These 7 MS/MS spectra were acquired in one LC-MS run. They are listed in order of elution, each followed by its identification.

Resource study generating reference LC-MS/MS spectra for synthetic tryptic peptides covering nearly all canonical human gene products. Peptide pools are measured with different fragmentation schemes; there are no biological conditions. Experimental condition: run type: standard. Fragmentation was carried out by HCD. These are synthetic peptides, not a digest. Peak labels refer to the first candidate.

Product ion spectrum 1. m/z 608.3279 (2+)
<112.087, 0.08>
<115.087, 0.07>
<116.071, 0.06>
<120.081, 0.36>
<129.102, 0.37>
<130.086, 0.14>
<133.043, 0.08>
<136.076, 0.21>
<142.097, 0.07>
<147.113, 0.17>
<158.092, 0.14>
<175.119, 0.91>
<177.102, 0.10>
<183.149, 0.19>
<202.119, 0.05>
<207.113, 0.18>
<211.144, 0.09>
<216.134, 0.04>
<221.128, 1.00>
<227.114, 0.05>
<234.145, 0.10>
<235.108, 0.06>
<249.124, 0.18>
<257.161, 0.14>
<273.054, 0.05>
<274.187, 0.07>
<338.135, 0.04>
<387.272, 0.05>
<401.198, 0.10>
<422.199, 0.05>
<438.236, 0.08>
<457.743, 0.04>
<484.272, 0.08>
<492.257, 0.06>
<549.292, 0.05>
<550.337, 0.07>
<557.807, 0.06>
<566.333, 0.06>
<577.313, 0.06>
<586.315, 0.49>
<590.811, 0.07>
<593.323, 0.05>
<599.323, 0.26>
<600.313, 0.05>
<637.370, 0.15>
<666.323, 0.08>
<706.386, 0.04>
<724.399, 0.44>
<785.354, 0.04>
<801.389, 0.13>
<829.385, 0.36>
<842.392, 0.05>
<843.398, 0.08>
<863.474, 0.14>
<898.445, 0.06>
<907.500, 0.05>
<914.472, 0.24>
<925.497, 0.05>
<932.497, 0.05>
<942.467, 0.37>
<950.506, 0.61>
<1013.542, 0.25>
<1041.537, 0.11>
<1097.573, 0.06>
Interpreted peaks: y1 +R = 175.119 | y2 +V = 274.187 | y3 +L = 387.272 | y4 +Y = 550.337 | y5 +S = 637.370 | y6 +S = 724.399 | y8++ +SR = 484.272 | y9++ +F = 557.807 | b2 +TF = 249.124 | b4 +SR = 492.257 | b6 +SS = 666.323 | b7 +Y = 829.385 | b8 +L = 942.467 | b9 +V = 1041.537 | y1-NH3 = 158.092 | y2-NH3 = 257.161 | y6-H2O = 706.386 | y7-NH3 = 863.474 | y8-NH3 = 950.506 | y9-NH3 = 1097.573 | y9-NH3++ = 549.292 | a2 = 221.128 | a7 = 801.389 | a8 = 914.472 | a9 = 1013.542 | precursor-H2O++ = 599.323 | FS-CO internal = 207.113 | FS internal = 235.108 | SSY internal = 338.135 | Imm-R-NH3 = 112.087 | Imm-F = 120.081 | Imm-Y = 136.076
Candidate: TFSRSSYLVR 99%

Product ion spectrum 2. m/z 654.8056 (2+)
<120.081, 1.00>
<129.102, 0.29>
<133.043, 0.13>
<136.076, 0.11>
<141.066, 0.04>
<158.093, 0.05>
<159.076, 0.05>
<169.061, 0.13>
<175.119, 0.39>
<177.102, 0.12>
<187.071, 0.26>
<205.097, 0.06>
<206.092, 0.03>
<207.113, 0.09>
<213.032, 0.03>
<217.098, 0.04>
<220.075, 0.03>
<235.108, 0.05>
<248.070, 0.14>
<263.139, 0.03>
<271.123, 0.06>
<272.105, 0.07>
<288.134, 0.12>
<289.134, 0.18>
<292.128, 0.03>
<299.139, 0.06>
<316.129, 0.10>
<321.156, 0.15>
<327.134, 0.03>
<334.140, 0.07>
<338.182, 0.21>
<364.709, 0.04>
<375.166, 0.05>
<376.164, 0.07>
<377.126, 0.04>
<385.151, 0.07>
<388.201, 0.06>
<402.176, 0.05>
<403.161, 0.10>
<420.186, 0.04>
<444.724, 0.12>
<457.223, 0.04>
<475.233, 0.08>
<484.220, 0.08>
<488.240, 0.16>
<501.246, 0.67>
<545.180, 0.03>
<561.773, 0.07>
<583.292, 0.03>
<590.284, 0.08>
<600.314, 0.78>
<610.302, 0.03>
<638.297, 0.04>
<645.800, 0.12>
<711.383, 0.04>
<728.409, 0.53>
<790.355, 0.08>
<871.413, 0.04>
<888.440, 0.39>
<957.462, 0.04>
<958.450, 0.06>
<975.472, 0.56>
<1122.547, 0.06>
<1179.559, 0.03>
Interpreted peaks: y1 +R = 175.119 | y2 +Y = 338.182 | y3 +Y = 501.246 | y4 +V = 600.314 | y5 +K = 728.409 | y5++ = 364.709 | y6 +C(+57.02) = 888.440 | y6++ = 444.724 | y7 +S = 975.472 | y7++ = 488.240 | y8 +F = 1122.547 | y8++ = 561.773 | y9 +G = 1179.559 | y9++ = 590.284 | b2 +EG = 187.071 | b3 +F = 334.140 | y1-NH3 = 158.093 | y2-NH3 = 321.156 | y3-NH3 = 484.220 | y4-NH3 = 583.292 | y5-NH3 = 711.383 | y6-NH3 = 871.413 | y7-H2O = 957.462 | y7-NH3 = 958.450 | b2-H2O = 169.061 | b3-H2O = 316.129 | b4-H2O = 403.161 | b7-H2O = 790.355 | a2 = 159.076 | precursor-H2O++ = 645.800 | GF-CO internal = 177.102 | GF internal = 205.097 | FS-CO internal = 207.113 | FS-H2O internal = 217.098 | SC(+57.02)-CO internal = 220.075 | FS internal = 235.108 | SC(+57.02) internal = 248.070 | VY internal = 263.139 | C(+57.02)K internal = 289.134 | GFS internal = 292.128 | YY-CO internal = 299.139 | YY internal = 327.134 | SC(+57.02)K internal = 376.164 | C(+57.02)KV internal = 388.201 | SC(+57.02)KV internal = 475.233 | Imm-F = 120.081 | Imm-C(cam) = 133.043 | Imm-Y = 136.076
Candidate: EGFSC(+57.02)KVYYR 99%

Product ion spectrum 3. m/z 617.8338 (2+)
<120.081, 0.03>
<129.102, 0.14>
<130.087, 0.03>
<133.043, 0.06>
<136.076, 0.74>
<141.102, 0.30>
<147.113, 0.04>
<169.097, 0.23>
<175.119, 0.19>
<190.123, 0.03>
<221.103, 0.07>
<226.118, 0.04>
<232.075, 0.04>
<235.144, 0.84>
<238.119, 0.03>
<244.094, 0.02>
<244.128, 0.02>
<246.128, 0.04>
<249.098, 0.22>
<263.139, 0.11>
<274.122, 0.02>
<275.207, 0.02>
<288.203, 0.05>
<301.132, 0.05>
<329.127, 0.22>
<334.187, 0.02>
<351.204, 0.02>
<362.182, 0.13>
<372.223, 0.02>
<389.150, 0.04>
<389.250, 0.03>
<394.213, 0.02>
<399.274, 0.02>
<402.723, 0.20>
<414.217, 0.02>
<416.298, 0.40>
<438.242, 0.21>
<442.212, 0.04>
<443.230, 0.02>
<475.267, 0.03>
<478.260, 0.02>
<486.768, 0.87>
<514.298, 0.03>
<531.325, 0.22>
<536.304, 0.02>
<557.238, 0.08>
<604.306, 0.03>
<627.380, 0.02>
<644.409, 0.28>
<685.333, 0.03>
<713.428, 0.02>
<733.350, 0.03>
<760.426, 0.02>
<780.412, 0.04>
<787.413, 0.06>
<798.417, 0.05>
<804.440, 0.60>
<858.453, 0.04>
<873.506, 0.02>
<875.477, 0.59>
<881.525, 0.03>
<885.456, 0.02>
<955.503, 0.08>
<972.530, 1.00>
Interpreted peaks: y1 +R = 175.119 | y2 +L = 288.203 | y3 +K = 416.298 | y4 +D = 531.325 | y5 +L = 644.409 | y6 +C(+57.02) = 804.440 | y6++ = 402.723 | y7 +A = 875.477 | y7++ = 438.242 | y8 +P = 972.530 | y8++ = 486.768 | y9++ +V = 536.304 | b2 +YV = 263.139 | y3-NH3 = 399.274 | y4-NH3 = 514.298 | y5-NH3 = 627.380 | y6-NH3 = 787.413 | y6-NH3++ = 394.213 | y7-NH3 = 858.453 | y8-NH3 = 955.503 | y8-NH3++ = 478.260 | a2 = 235.144 | PA-CO internal = 141.102 | PA internal = 169.097 | AC(+57.02) internal = 232.075 | DK internal = 244.128 | C(+57.02)L-CO internal = 246.128 | C(+57.02)L internal = 274.122 | PAC(+57.02) internal = 329.127 | C(+57.02)LD internal = 389.150 | PAC(+57.02)L internal = 442.212 | PAC(+57.02)LD internal = 557.238 | PAC(+57.02)LDK internal = 685.333 | Imm-C(cam) = 133.043 | Imm-Y = 136.076
Candidate: YVPAC(+57.02)LDKLR 99%

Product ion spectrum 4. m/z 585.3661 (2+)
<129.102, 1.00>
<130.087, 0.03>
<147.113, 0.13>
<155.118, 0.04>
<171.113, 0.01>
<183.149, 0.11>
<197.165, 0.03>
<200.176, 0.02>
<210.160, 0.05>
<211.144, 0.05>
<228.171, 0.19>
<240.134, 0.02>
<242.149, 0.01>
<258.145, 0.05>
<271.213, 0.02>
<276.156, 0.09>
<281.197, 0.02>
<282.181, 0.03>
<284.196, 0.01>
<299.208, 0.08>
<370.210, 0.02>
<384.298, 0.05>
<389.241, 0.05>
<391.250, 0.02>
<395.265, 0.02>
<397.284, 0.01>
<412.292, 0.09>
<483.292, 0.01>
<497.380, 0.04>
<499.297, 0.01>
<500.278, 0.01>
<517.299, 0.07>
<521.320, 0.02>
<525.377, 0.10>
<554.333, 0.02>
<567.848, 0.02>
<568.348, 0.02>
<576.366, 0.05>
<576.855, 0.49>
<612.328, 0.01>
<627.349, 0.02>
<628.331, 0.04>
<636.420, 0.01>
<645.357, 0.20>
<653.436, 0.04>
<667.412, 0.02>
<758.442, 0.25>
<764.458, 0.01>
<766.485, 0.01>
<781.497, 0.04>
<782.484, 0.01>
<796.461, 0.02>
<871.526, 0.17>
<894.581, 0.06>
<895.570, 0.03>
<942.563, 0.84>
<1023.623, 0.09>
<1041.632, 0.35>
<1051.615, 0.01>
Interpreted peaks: y1 +K = 147.113 | y2 +E = 276.156 | y3 +L = 389.241 | y4 +Q = 517.299 | y5 +Q = 645.357 | y6 +I = 758.442 | y7 +L = 871.526 | y8 +A = 942.563 | y9 +V = 1041.632 | y9++ = 521.320 | b2 +KV = 228.171 | b3 +A = 299.208 | b4 +L = 412.292 | b5 +I = 525.377 | b6 +Q = 653.436 | b7 +Q = 781.497 | b7++ = 391.250 | b8 +L = 894.581 | b9 +E = 1023.623 | y1-H2O = 129.102 | y1-NH3 = 130.087 | y2-H2O = 258.145 | y5-H2O = 627.349 | y5-NH3 = 628.331 | b2-H2O = 210.160 | b2-NH3 = 211.144 | b3-H2O = 281.197 | b3-NH3 = 282.181 | b4-NH3 = 395.265 | a2 = 200.176 | a3 = 271.213 | a4 = 384.298 | a5 = 497.380 | precursor-H2O++ = 576.366 | precursor-NH3++ = 576.855 | VA internal = 171.113 | IQ internal = 242.149 | VAL internal = 284.196 | IQQ internal = 370.210 | VALI internal = 397.284 | LIQQ internal = 483.292
Candidate: KVALIQQLEK 99%

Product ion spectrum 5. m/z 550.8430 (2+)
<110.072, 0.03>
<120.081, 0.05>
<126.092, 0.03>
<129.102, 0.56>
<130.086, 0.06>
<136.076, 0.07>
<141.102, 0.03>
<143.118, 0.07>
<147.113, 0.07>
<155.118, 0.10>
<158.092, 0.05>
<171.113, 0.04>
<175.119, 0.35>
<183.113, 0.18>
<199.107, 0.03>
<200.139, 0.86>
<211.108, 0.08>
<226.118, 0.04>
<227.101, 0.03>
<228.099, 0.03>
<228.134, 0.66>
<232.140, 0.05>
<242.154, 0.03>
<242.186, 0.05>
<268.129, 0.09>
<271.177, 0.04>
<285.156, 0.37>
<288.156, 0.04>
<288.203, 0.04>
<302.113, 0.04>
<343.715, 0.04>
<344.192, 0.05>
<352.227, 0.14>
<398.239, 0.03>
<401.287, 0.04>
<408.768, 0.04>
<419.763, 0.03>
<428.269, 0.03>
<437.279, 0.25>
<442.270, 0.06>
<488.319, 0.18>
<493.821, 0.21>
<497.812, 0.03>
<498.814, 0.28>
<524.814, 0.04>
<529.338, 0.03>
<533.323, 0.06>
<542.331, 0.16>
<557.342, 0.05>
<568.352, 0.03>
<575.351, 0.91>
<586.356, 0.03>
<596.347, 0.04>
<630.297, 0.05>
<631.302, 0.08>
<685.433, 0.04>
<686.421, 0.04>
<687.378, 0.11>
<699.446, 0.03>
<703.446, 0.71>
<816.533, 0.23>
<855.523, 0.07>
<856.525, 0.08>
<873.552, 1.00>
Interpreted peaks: y1 +R = 175.119 | y2 +I = 288.203 | y3 +L = 401.287 | y4 +S = 488.319 | y5 +S = 575.351 | y6 +K = 703.446 | y6++ = 352.227 | y7 +L = 816.533 | y7++ = 408.768 | y8 +G = 873.552 | y8++ = 437.279 | y9++ +L = 493.821 | b2 +NL = 228.134 | b3 +G = 285.156 | b4 +L = 398.239 | y1-NH3 = 158.092 | y2-NH3 = 271.177 | y5-H2O = 557.342 | y6-H2O = 685.433 | y6-NH3 = 686.421 | y6-NH3++ = 343.715 | y8-NH3 = 856.525 | y8-H2O++ = 428.269 | b2-NH3 = 211.108 | b3-NH3 = 268.129 | a2 = 200.139 | precursor-NH3++ = 542.331 | LG-CO internal = 143.118 | LG internal = 171.113 | LK internal = 242.186 | SSL internal = 288.156
Candidate: NLGLKSSLIR 99%

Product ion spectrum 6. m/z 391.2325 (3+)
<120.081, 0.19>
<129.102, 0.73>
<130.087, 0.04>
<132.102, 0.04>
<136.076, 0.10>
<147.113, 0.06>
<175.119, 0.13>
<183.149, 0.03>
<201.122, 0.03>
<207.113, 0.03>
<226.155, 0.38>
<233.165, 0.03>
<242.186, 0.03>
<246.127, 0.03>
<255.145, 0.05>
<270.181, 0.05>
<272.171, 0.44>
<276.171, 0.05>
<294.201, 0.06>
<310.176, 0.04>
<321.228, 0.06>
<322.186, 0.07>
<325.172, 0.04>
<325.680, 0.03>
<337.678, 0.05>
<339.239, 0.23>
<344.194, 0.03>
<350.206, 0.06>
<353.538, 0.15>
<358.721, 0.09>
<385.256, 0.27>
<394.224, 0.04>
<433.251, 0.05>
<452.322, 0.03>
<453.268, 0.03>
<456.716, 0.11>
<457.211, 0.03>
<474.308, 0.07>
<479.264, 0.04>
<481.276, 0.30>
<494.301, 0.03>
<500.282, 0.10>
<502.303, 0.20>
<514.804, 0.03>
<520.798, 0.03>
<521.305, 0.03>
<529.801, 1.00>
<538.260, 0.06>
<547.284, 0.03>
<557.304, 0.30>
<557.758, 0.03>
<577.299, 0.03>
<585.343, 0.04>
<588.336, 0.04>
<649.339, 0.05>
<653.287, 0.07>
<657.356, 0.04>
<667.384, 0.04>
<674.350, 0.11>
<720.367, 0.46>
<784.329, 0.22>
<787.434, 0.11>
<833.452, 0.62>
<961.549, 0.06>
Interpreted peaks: y1 +R = 175.119 | y2 +P = 272.171 | y3 +I = 385.256 | y4 +D = 500.282 | y5 +G = 557.304 | y6 +Y = 720.367 | y7 +L = 833.452 | y8 +K = 961.549 | y8++ = 481.276 | y9++ +P = 529.801 | y9+++ = 353.538 | b3 +LPK = 339.239 | b4 +L = 452.322 | b7 +YGD = 787.434 | b7++ = 394.224 | y2-NH3 = 255.145 | y9-H2O++ = 520.798 | b3-H2O = 321.228 | a2 = 183.149 | PK internal = 226.155 | KL internal = 242.186 | PKLY internal = 502.303 | PKLYGD internal = 674.350 | Imm-Y = 136.076
Candidate: LPKLYGDIPR 99%

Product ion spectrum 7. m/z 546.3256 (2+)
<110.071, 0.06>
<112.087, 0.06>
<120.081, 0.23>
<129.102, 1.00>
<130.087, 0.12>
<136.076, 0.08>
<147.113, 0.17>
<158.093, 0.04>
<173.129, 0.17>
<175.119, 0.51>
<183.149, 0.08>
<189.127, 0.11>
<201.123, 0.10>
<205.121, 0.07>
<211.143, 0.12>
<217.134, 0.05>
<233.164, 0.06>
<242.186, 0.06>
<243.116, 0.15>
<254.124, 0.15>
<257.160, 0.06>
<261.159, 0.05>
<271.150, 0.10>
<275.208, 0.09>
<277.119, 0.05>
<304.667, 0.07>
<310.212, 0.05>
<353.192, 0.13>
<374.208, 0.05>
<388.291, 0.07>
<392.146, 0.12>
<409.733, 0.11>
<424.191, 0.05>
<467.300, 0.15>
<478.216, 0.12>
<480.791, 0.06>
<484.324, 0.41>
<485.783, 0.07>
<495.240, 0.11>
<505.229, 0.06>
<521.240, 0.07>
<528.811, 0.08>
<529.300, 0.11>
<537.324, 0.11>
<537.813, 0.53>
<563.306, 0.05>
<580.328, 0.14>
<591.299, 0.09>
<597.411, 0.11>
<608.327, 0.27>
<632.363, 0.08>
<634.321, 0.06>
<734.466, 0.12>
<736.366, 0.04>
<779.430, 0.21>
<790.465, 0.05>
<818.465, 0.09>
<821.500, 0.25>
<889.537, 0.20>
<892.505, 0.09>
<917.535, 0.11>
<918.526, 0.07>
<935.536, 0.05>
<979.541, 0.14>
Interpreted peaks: y1 +R = 175.119 | y4 +PLV = 484.324 | y5 +I = 597.411 | y6 +H = 734.466 | y7 +S = 821.500 | b2 +NR = 271.150 | b4 +SH = 495.240 | b5 +I = 608.327 | b5++ = 304.667 | b6++ +P = 353.192 | b7 +L = 818.465 | b7++ = 409.733 | b8 +V = 917.535 | y1-NH3 = 158.093 | y2-NH3 = 257.160 | y4-NH3 = 467.300 | y8-NH3++ = 480.791 | b2-NH3 = 254.124 | b4-NH3 = 478.216 | b5-NH3 = 591.299 | a5 = 580.328 | a7 = 790.465 | a8 = 889.537 | precursor-H2O++ = 537.324 | precursor-NH3++ = 537.813 | IP-CO internal = 183.149 | IP internal = 211.143 | PLV internal = 310.212 | Imm-H = 110.071 | Imm-R-NH3 = 112.087
Candidate: NRSHIPLVR 99%